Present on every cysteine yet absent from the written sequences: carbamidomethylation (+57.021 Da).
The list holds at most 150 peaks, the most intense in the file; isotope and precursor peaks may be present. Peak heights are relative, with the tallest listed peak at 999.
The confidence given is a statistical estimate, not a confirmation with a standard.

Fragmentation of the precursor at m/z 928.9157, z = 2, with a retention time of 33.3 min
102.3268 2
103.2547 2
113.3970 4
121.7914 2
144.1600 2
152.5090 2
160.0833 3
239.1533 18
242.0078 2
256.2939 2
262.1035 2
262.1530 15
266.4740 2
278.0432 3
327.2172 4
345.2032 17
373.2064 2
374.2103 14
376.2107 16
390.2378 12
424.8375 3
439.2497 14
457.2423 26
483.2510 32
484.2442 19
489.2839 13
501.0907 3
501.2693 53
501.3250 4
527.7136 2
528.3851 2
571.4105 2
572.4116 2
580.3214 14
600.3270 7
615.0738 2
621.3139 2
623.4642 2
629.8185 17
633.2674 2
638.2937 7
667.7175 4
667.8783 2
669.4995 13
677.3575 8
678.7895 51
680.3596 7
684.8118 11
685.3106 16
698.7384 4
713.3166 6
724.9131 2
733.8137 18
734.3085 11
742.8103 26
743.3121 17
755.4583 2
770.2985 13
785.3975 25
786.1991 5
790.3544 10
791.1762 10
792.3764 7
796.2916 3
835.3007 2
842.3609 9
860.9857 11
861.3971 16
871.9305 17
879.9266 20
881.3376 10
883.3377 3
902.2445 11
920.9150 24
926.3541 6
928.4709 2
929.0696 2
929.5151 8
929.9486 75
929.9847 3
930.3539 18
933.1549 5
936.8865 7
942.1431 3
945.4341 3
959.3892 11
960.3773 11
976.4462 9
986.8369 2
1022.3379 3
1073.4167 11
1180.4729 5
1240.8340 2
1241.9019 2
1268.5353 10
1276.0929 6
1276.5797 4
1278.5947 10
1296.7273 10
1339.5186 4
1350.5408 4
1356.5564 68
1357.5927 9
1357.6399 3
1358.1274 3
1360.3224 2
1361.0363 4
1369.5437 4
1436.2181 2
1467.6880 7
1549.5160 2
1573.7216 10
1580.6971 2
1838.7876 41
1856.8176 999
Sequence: TGTLQPWNSDS[Phospho]TLNSR
Confidence in the match: toss-up
Could also be: TGTLQPWNSDST[Phospho]LNSR, long shot; TGTLQPWNS[Phospho]DSTLNSR, long shot
Observed mass: 1855.817 Da
Peak assignments (best match):
- 262.1530: y2
- 373.2064: b4
- 483.2510: b5-H2O
- 484.2442: b5-NH3
- 489.2839: y4
- 501.2693: b5
- 580.3214: b6-H2O
- 678.7895: y11++
- 733.8137: y12-H2O++
- 734.3085: y12-H2O++ isotope
- 742.8103: y12++
- 743.3121: y12++ isotope
- 790.3544: y13-H2O++
- 861.3971: y8-H3PO4
- 879.9266: precursor-H3PO4++
- 959.3892: y8
- 1073.4167: y9
- 1339.5186: y11-NH3
- 1350.5408: b12-H2O
- 1356.5564: y11
- 1580.6971: y13-NH3
- 1856.8176: precursor

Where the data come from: Source organism: Homo sapiens. Sample details: strain: HEK293T; material: cell lysate; extract: TiO2 phosphopeptide enrichment; genotype: GFP only (control). The protein sample was treated with trypsin for digestion.